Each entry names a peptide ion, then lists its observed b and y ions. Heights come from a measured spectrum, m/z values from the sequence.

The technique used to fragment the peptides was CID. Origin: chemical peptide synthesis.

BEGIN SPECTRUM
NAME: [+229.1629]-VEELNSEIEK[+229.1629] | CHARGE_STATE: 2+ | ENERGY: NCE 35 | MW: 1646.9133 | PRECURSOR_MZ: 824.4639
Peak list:
329.239  24% [b1]
376.276  59% [y1]
458.281  100% [b2]
505.318  46% [y2]
531.306  11% [y7(2+)]
587.324  78% [b3]
595.827  32% [y8(2+)]
618.402  63% [y3]
660.348  10% [y9(2+)]
700.408  59% [b4]
747.445  40% [y4]
814.451  33% [b5]
834.477  25% [y5]
901.483  16% [b6]
948.520  63% [y6]
1030.525  54% [b7]
1061.604  56% [y7]
1143.609  33% [b8]
1190.647  49% [y8]
1272.652  51% [b9]
1319.689  51% [y9]
END SPECTRUM

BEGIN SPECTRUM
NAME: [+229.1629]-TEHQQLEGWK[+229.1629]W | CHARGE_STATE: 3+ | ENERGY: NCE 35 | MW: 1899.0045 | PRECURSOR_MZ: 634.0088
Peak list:
299.163  3% [b3(2+)]
331.218  2% [b1]
363.193  27% [b4(2+)]
427.222  100% [b5(2+)]
460.260  5% [b2]
483.764  60% [b6(2+)]
524.295  2% [y6(2+)]
548.285  68% [b7(2+)]
562.355  38% [y2]
576.796  35% [b8(2+)]
588.324  3% [y7(2+)]
597.319  35% [b3]
652.353  3% [y8(2+)]
669.836  13% [b9(2+)]
725.378  17% [b4]
748.434  22% [y3]
805.456  60% [y4]
853.437  5% [b5]
934.498  37% [y5]
1047.583  13% [y6]
1175.641  3% [y7]
END SPECTRUM

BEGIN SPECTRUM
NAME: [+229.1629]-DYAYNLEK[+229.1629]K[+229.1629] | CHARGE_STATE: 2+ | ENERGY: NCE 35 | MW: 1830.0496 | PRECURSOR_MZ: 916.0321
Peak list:
345.197  14% [b1]
376.276  7% [y1]
508.260  9% [b2]
545.355  2% [y5(2+)]
579.298  13% [b3]
626.887  2% [y6(2+)]
662.405  8% [y7(2+)]
728.398  7% [b8(2+)]
733.534  28% [y2]
742.361  18% [b4]
743.937  100% [y8(2+)]
856.404  10% [b5]
862.576  11% [y3]
969.488  8% [b6]
975.660  9% [y4]
1089.703  17% [y5]
1098.531  17% [b7]
1252.767  14% [y6]
1323.804  10% [y7]
1455.788  7% [b8]
1486.867  11% [y8]
END SPECTRUM

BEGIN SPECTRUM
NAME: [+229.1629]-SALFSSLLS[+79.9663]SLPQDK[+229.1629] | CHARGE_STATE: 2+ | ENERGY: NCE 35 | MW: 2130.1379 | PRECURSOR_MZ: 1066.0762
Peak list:
317.202  1% [b1]
376.276  30% [y1]
388.239  4% [b2]
491.303  2% [y2]
501.323  3% [b3]
542.268  2% [y7(2+)]
619.361  3% [y3]
648.392  6% [b4]
655.352  5% [y9(2+)]
698.868  5% [y10(2+)]
716.414  25% [y4]
735.424  7% [b5]
742.384  5% [y11(2+)]
822.456  12% [b6]
829.498  5% [y5]
872.460  6% [y13(2+)]
916.530  15% [y6]
935.540  18% [b7]
1048.624  100% [b8]
1083.528  4% [y7]
1196.613  6% [y8]
1215.622  4% [b9]
1302.654  5% [b10]
1309.697  2% [y9]
1396.729  2% [y10]
1415.739  11% [b11]
1483.761  5% [y11]
1512.791  4% [b12]
1630.829  1% [y12]
1640.850  2% [b13]
1743.913  3% [y13]
1755.877  5% [b14]
1814.950  1% [y14]
END SPECTRUM

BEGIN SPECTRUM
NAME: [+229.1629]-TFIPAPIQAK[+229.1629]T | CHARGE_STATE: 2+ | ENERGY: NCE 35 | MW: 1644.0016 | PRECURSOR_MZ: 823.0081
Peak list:
331.218  7% [b1]
443.782  3% [y6(2+)]
477.323  7% [y2]
478.286  35% [b2]
479.300  6% [y7(2+)]
527.827  1% [y8(2+)]
548.361  6% [y3]
591.370  59% [b3]
676.419  7% [y4]
688.423  4% [b4]
759.460  63% [b5]
763.479  32% [b10(2+)]
789.503  5% [y5]
886.556  18% [y6]
957.593  4% [y7]
969.597  3% [b7]
1054.646  100% [y8]
1097.656  3% [b8]
1167.730  5% [y9]
1168.693  6% [b9]
1314.798  5% [y10]
END SPECTRUM